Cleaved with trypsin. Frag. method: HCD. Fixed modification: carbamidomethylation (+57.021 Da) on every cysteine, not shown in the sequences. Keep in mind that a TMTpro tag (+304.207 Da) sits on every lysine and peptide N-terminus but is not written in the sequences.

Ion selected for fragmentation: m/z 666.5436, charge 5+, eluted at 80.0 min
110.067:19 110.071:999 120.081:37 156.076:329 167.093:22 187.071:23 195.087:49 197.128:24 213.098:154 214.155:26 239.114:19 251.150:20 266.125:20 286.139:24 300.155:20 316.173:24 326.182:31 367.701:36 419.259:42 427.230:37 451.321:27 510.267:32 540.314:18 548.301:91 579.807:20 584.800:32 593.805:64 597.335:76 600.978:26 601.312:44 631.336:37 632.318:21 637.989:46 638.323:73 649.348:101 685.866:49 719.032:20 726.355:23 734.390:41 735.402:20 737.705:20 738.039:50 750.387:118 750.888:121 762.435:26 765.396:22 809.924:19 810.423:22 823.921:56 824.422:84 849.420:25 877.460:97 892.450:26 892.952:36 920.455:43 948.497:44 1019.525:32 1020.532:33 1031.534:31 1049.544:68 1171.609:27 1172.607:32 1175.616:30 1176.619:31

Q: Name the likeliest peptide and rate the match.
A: NETLDATHLAEFHQIEGVVADHGLTLGH
ID confidence: 99%

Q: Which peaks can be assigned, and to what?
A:
imm(H)	110.071
imm(F)	120.081
y(1)	156.076
int(DA)	187.071
y(2)-18	195.087
y(2)	213.098
int(TH)	239.114
int(HL)	251.150
int(HQ)	266.125
int(EGV)	286.139
int(LDA)	300.155
y(3)	326.182
y(7)^2	367.701
b(1)	419.259
y(4)	427.230
y(10)^2	510.267
y(5)	540.314
b(2)	548.301
b(8)-18^2	584.800
b(8)^2	593.805
y(6)	597.335
b(3)-18	631.336
b(3)-17	632.318
b(14)^3	637.989
b(14)^3 isotope	638.323
b(3)	649.348
b(10)^2	685.866
y(7)	734.390
b(17)^3	737.705
b(17)^3 isotope	738.039
b(11)^2	750.387
b(11)^2 isotope	750.888
b(4)	762.435
b(12)^2	823.921
b(12)^2 isotope	824.422
y(8)	849.420
b(5)	877.460
b(13)^2	892.450
b(13)^2 isotope	892.952
y(9)	920.455
b(6)	948.497
y(10)	1019.525
y(10) isotope	1020.532
b(7)-18	1031.534
b(7)	1049.544
y(12)	1175.616
y(12) isotope	1176.619

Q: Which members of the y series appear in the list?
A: y1, y2, y3, y4, y5, y6, y7, y8, y9, y10 and y12.

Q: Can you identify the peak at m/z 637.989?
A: Ion: b(14)^3. m/z: 637.989. Corresponds to the first 14 residues (NETLDATHLAEFHQ), charge 3+.

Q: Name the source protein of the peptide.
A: Phenylalanine--tRNA ligase alpha subunit (FARSA, Q9Y285), residues 359 to 386.

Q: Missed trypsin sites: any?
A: None were missed.